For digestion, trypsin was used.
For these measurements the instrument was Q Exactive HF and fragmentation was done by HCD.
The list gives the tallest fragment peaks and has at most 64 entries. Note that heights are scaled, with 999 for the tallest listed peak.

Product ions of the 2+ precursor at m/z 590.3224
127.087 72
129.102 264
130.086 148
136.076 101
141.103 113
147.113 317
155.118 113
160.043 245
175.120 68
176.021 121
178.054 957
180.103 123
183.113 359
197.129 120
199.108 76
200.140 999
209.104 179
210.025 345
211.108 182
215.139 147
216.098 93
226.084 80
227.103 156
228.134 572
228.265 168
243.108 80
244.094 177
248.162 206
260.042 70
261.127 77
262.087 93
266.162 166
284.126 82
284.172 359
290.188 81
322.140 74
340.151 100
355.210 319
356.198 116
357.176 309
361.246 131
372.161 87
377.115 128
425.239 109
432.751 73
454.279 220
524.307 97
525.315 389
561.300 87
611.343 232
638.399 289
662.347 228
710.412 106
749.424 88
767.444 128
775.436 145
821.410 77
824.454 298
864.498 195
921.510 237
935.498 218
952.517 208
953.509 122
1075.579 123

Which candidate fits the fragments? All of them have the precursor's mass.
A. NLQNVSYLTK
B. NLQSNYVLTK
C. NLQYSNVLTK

A, i.e. NLQNVSYLTK.

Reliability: 99%
Interpreted peaks: y1-H2O+ at 129.102; y1-NH3+ at 130.086; imm Y at 136.076; y1+ at 147.113; a2+ at 200.140; b2-NH3+ at 211.108; b2+ at 228.134; y2+ at 248.162; b3+ at 356.198; y3+ at 361.246; y4+ at 524.307; y5+ at 611.343; y6+ at 710.412; y7+ at 824.454; y8-NH3+ at 935.498; y8+ at 952.517
Further peaks fit a co-eluting peptide: LNEIM(+15.99)NDGPELAVAHK (3+, m/z 589.63): y2+ at 284.172; y3+ at 355.210; b3+ at 357.176; y4+ at 454.279; y5+ at 525.315; y6+ at 638.399; y7+ at 767.444; y8+ at 864.498